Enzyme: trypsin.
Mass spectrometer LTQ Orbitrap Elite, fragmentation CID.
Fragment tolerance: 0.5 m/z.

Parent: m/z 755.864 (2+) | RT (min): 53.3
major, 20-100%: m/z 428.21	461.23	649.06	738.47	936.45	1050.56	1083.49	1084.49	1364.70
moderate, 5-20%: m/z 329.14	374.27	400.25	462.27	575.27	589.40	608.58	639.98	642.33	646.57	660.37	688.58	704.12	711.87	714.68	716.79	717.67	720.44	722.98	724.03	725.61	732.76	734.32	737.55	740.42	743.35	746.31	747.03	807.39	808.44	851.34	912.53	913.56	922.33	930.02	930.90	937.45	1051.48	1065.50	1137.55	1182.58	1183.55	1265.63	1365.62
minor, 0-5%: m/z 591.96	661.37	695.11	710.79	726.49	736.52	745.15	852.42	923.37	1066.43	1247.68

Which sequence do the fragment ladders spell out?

With a charge of 2+, the precursor at m/z 755.864 amounts to 1509.713 Da as a neutral molecule.

The y ions, taken from the C-terminus, build up from water plus a proton (19.018):
y? 374.27: +355.25 = residues left unassigned
y? 461.23: +86.96 = S
y? 589.40: +128.17 = K/Q
y? 660.37: +70.97 = A
y? 807.39: +147.02 = a gap consistent with F, or M(+15.99)
y? 936.45: +129.06 = E
y? 1083.49: +147.04 = F
y? 1182.58: +99.09 = V
Final y -> MH+: 328.14 = residues left unassigned

The b ladder begins at 1.007 (a proton) and is read from the N-terminus:
b? 329.14: +328.13 = residues left unassigned
b? 428.21: +99.07 = V
b? 575.27: +147.06 = F
b? 851.34: +276.07 = a gap that fits E + F, or E + M(+15.99), or L/I + Y (order open)
b? 922.33: +70.99 = A
b? 1050.56: +128.23 = K/Q
b? 1137.55: +86.99 = S
b? 1265.63: +128.08 = K/Q
b? 1364.70: +99.07 = V
Between the last b ion and the whole peptide (MH+ - H2O): 128.01 = K/Q

Reading, N- to C-terminus: [328.13 Da]VFE[147.02 Da]A(K/Q)S(K/Q)V(K/Q) (unresolved stretches are given as masses).

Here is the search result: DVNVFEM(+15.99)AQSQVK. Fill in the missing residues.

The gap of 328.13 is DVN, calculated 328.138.
The gap of 147.02 is M(+15.99), calculated 147.035.
The peptide's calculated mass is 1509.713 Da.

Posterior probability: 0.99
Peak labels: 329.14 b3 | 374.27 y3 | 400.25 a4 | 428.21 b4 | 461.23 y4 | 462.27 y4 isotope | 575.27 b5 | 589.40 y5 | 591.96 y10++ | 642.33 y6-H2O | 649.06 y11++ | 660.37 y6 | 661.37 y6 isotope | 747.03 precursor-H2O++ | 807.39 y7 | 808.44 y7 isotope | 851.34 b7 | 852.42 b7 isotope | 922.33 b8 | 923.37 b8 isotope | 936.45 y8 | 937.45 y8 isotope | 1050.56 b9 | 1051.48 b9 isotope | 1065.50 y9-H2O | 1083.49 y9 | 1084.49 y9 isotope | 1137.55 b10 | 1182.58 y10 | 1265.63 b11 | 1364.70 b12 | 1365.62 b12 isotope